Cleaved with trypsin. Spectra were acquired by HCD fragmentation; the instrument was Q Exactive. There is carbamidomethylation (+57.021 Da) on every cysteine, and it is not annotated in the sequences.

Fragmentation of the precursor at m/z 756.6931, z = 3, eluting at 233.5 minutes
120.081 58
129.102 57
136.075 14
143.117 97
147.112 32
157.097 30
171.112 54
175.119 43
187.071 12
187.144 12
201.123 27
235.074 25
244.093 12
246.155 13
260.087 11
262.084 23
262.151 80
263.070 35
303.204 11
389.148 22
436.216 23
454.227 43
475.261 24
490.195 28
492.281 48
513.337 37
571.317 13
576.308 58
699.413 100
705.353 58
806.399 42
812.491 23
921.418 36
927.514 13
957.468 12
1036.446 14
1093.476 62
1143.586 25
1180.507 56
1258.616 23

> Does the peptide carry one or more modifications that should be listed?
The answer is no.

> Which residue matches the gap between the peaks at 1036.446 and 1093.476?
The distance between the peaks is 57.030, which fits the residue mass of glycine (G), 57.021.

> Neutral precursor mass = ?
2267.057 Da, i.e. (m/z − 1.00728) × 3.

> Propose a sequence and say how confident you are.
1. AVTCLDLTTLSGDDTETNVSR (confidence 99%)

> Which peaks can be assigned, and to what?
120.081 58 ?
129.102 57 ?
136.075 14 ?
143.117 97 a2
147.112 32 ?
157.097 30 ?
171.112 54 b2
175.119 43 y1
187.071 12 ?
187.144 12 ?
201.123 27 internal VT
235.074 25 ?
244.093 12 ?
246.155 13 ?
260.087 11 internal SGD
262.084 23 internal TC
262.151 80 y2
263.070 35 ?
303.204 11 ?
389.148 22 internal CLD
436.216 23 ?
454.227 43 ?
475.261 24 y4
490.195 28 internal TCLD
492.281 48 ?
513.337 37 ?
571.317 13 ?
576.308 58 y5
699.413 100 ?
705.353 58 y6
806.399 42 y7
812.491 23 ?
921.418 36 y8
927.514 13 ?
957.468 12 b9-H2O
1036.446 14 y9
1093.476 62 y10
1143.586 25 ?
1180.507 56 y11
1258.616 23 ?

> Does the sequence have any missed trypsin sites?
Zero missed sites.